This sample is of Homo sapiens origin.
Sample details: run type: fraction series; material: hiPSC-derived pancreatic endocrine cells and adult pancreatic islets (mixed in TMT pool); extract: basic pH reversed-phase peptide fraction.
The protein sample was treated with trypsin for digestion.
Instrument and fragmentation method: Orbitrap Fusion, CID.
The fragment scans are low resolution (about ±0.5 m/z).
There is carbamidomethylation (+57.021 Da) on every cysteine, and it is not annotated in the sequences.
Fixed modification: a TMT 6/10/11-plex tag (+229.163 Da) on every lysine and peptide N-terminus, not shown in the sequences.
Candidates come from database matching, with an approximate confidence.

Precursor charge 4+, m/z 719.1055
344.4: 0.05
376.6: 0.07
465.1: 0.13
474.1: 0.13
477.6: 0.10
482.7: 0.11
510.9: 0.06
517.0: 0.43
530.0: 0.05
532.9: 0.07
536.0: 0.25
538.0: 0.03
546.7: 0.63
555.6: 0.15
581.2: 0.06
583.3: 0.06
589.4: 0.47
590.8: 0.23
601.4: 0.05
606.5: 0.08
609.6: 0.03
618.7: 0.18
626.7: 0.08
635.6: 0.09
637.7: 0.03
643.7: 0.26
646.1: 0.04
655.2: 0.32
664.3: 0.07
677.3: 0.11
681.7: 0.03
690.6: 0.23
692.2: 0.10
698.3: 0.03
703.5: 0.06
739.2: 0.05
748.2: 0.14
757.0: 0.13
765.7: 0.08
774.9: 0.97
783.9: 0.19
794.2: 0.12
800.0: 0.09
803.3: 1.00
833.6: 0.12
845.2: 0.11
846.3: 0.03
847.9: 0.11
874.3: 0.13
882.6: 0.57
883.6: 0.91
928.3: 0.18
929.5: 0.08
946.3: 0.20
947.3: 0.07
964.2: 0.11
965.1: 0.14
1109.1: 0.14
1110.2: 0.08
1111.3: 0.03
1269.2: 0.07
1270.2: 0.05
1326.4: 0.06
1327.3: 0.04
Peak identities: 477.6 y2 +TK; 606.5 y3 +E; 546.7 y5 2+ +EK; 690.6 y8 2+ +AES; 774.9 y10 2+ +PA; 517.0 y10 3+; 803.3 y11 2+ +G; 536.0 y11 3+; 643.7 y13 3+ +YC; 677.3 y14 3+ +T; 344.4 b1 +N; 601.4 b3 +PC; 845.2 b5 +DE; 946.3 b6 +T; 1326.4 b9 +YCG; 748.2 b11 2+ +PA; 847.9 b13 2+ +AE; 765.7 y10-H2O 2+; 794.2 y11-H2O 2+; 698.3 b4-H2O; 928.3 b6-H2O; 703.5 b10-H2O 2+; 589.4 y12 3+ or y3-NH3; 655.2 y7 2+ or b9-H2O 2+; 882.6 b14-H2O 2+ or y12 2+; 846.3 b5 iso1; 947.3 b6 iso1; 1327.3 b9 iso1
Best match: NPCDETYCGPAAESEKETK - high
Elemental formula: C112[13C]12H196N27[15N]3O43S2 | Monoisotopic mass: 2872.3828 Da | Mass error: +3.5 ppm | Share of listed intensity explained: 62% | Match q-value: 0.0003 | Source protein: Carboxypeptidase B (CPB1, P15086) | Observed mass: 2872.393 Da | Order taken from the database: P2-C3, D4-E5, Y7-C8, P10-A11, A12-E13, E15-K16, T18-K19